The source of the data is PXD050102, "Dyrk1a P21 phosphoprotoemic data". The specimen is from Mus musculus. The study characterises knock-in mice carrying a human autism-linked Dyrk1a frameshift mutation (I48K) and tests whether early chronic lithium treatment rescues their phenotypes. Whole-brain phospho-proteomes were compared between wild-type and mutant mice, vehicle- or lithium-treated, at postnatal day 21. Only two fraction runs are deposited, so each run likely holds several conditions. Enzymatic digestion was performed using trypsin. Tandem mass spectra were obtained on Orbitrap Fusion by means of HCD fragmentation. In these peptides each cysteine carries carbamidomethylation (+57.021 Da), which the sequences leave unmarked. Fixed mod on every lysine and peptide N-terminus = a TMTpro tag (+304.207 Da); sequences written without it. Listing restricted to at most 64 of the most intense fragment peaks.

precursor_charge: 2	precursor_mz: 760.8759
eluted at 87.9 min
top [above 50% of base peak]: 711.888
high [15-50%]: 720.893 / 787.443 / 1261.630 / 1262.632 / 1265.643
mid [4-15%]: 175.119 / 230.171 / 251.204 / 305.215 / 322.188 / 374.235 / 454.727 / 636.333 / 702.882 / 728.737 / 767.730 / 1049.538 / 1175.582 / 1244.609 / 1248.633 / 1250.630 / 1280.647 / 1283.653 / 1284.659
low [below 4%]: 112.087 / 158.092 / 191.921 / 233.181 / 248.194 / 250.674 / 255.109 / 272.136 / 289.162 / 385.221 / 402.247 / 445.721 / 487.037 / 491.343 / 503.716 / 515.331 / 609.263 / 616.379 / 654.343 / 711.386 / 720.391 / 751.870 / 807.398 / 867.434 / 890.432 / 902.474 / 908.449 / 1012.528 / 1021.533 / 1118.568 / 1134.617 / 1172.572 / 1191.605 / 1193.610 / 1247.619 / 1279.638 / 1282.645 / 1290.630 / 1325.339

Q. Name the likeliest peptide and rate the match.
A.
* S[Phospho]FDGNTLLNR [0.99]

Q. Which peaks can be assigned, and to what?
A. parent-H3PO4²⁺ (711.888) | y7 (787.443) | y1 (175.119) | b3-H3PO4 (636.333) | y9 (1049.538) | whole tag (305.215) | y2-NH3 (272.136) | y3-NH3 (385.221) | b6-H3PO4 (908.449) | y8 (902.474) | y4 (515.331) | b7-H3PO4 (1021.533) | immonium R-NH3 (112.087) | y2 (289.162) | y1-NH3 (158.092) | y3 (402.247) | b8-H3PO4 (1134.617) | b5-H3PO4 (807.398) | y5 (616.379) | parent-H2O²⁺ (751.870)

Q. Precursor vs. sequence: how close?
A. Using the theoretical m/z of 760.8751, one obtains an error of +1.0 ppm.

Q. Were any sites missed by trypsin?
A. It has none.

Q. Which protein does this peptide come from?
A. Tyrosine-protein phosphatase non-receptor type 12 (Ptpn12, P35831), residues 448 to 457.

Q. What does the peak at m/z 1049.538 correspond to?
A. m/z 1049.538 is y9: the last 9 residues (FDGNTLLNR), charge 1+.